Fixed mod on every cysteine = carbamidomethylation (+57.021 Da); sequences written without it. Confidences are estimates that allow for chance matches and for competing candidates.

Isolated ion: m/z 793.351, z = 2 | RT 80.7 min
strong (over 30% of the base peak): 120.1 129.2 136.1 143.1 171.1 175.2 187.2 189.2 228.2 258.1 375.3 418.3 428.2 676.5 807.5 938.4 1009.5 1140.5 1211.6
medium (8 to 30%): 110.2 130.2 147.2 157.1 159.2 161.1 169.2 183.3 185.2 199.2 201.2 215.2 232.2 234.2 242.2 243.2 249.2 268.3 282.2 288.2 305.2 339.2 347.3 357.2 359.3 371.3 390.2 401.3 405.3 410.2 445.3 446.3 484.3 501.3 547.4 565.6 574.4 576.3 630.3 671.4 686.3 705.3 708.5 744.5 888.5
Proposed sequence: STGEAMAMMEELASK
How sure: 99%
Monoisotopic mass: 1584.6834 Da | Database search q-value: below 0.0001 | Precursor neutral mass: 1584.687 Da | Order not shown by the fragments: S1-T2, G3-E4
Assigned peaks: y1-H2O (129.2); y1 (147.2); a2 (161.1); b2-H2O (171.1); b2 (189.2); b3-H2O (228.2); y2 (234.2); y3-NH3 (288.2); y3 (305.2); a4 (347.3); b4-H2O (357.2); b4 (375.3); y4-NH3 (401.3); y4 (418.3); b5-H2O (428.2); b5 (446.3); y5 (547.4); b7-H2O (630.3); y6 (676.5); y7 (807.5); y8 (938.4); y9 (1009.5); y10 (1140.5); y11 (1211.6)

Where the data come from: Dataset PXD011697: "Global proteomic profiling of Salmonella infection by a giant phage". The sample was prepared from Salmonella phage SPN3US. Recorded for this sample: material: cells; medium: M9CA medium with glucose. Cleavage enzyme: trypsin. Analysis was carried out on Orbitrap Fusion Lumos. Expect fragment mass errors of up to 0.5 m/z.